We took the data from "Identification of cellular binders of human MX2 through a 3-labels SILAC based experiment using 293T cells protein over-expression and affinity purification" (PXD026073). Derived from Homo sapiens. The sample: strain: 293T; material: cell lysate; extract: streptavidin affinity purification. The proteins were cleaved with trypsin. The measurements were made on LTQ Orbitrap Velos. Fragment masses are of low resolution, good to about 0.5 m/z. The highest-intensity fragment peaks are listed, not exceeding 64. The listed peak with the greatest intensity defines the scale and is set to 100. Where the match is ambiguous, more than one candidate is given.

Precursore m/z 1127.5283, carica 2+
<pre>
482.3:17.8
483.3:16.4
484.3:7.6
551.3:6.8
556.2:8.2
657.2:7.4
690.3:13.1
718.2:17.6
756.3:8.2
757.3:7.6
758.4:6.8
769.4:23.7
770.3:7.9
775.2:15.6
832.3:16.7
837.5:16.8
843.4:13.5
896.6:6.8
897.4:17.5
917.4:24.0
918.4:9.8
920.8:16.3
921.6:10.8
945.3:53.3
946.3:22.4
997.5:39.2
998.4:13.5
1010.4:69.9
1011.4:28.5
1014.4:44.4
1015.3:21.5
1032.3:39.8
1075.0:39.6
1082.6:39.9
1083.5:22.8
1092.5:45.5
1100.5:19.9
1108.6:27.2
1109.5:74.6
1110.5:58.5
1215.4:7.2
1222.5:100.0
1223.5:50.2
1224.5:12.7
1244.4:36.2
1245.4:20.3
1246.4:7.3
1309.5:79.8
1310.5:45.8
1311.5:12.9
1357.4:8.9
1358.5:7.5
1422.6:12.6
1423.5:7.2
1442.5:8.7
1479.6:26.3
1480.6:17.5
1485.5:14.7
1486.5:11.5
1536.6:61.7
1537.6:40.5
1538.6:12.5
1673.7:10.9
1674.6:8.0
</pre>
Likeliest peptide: IFC(+57.02)C(+57.02)HGGLSPDLQSMEQIR(+6.02) - secure, 99%
Molecular formula: C88[13C]6H150N28O30S3
Explained intensity: 66%
Bond coverage: 11 of 18
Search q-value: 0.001
Labelled peaks:
1222.5  y10
1309.5  y11
1010.4  y8
1536.6  y14
945.3  b8
1223.5  y10 isotope
1310.5  y11 isotope
1014.4  b9-H2O
1537.6  y14 isotope
1032.3  b9
997.5  y17 2+
1244.4  b11
1011.4  y8 isotope
1479.6  y13
917.4  y16 2+ or a8
769.4  y6
946.3  b8 isotope
1015.3  b9-H2O isotope
1245.4  b11 isotope
718.2  b5
897.4  y7
1480.6  y13 isotope
837.5  y15 2+
832.3  b7
775.2  b6
1485.5  b13
690.3  a5
1422.6  y12
1486.5  b13 isotope
1673.7  y15
1357.4  b12
1674.6  y15 isotope
770.3  y6 isotope
1358.5  b12 isotope
1423.5  y12 isotope
551.3  y4